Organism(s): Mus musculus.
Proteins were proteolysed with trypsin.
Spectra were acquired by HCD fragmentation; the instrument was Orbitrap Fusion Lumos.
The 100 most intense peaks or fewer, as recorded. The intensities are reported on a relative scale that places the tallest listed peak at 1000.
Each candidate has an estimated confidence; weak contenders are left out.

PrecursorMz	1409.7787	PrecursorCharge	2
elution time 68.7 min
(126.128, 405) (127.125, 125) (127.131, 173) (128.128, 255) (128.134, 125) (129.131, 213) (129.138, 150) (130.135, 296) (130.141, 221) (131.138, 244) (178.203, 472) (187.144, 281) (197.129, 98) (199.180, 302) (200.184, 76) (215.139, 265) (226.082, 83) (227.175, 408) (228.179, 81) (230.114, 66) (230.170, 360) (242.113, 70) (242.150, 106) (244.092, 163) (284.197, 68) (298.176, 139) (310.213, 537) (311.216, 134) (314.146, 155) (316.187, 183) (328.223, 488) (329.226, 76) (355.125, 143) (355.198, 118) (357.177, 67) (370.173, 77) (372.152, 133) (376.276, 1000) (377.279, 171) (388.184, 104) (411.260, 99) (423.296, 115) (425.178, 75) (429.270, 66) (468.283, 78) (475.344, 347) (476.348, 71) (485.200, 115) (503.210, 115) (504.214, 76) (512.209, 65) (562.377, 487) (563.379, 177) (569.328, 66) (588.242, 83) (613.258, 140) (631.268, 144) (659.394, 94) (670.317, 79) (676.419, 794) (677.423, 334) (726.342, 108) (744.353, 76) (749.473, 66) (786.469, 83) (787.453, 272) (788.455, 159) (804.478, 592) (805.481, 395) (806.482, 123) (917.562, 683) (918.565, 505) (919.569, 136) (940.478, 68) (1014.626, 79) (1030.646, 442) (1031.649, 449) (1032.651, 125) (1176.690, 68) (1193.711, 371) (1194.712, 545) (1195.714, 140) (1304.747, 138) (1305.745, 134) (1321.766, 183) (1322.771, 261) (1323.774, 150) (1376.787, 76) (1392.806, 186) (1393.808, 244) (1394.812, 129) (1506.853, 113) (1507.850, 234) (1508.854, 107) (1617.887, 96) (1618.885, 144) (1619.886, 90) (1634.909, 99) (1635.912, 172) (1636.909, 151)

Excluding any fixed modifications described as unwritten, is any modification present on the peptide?
Yes, namely a TMT 6/10/11-plex tag on K23.

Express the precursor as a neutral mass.
Computed: 2817.543 Da. Method: (m/z − 1.00728) × 2.

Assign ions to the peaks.
  376.276 y1
  676.419 y4
  917.562 y6
  804.478 y5
  1194.712 y8 iso1
  310.213 b3-H2O
  918.565 y6 iso1
  328.223 b3
  562.377 y3
  1031.649 y7 iso1
  1030.646 y7
  227.175 b2
  126.128 reporter
  805.481 y5 iso1
  1193.711 y8
  230.170 cleaved tag
  475.344 y2
  677.423 y4 iso1
  199.180 a2
  130.135 reporter
  187.144 int. IT-CO
  787.453 y5-NH3
  215.139 int. IT
  1322.771 y9 iso1
  128.128 reporter
  1393.808 y10 iso1
  131.138 reporter
  130.141 reporter
  129.131 reporter
  1392.806 y10
  1321.766 y9
  316.187 int. TIT
  563.379 y3 iso1
  127.131 reporter
  1635.912 y12 iso1
  377.279 y1 iso1
  244.092 int. QD
  788.455 y5-NH3 iso1
  314.146 int. QNA
  1636.909 y12 iso2
  1323.774 y9 iso2
  129.138 reporter
  1618.885 y12-NH3 iso1
  1195.714 y8 iso2
  298.176 int. TIT-H2O
  1304.747 y9-NH3
  919.569 y6 iso2
  1305.745 y9-NH3 iso1
  311.216 b3-H2O iso1
  372.152 int. QDQ
  1394.812 y10 iso2
  127.125 reporter
  128.134 reporter
  1032.651 y7 iso2
  806.482 y5 iso2
  423.296 b4-H2O
  1506.853 y11
  242.150 int. QI
  388.184 int. TGTQ
  1634.909 y12
  197.129 int. IT-H2O
  1617.887 y12-NH3
  659.394 y4-NH3
  1619.886 y12-NH3 iso2
  786.469 y5-H2O
  228.179 b2 iso1
  200.184 a2 iso1
  329.226 b3 iso1
  476.348 y2 iso1
  1176.690 y8-NH3
  357.177 int. DQI
  230.114 int. TQ
  429.270 int. ITIT

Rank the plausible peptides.
IITITGTQDQIQNAQYLLQNSVK[TMT6plex]
Confidence: secure, 99%

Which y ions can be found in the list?
y1, y2, y3, y4, y5, y6, y7, y8, y9, y10, y11 and y12.

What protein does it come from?
Heterogeneous nuclear ribonucleoprotein K (Hnrnpk, P61979), residues 434 to 456.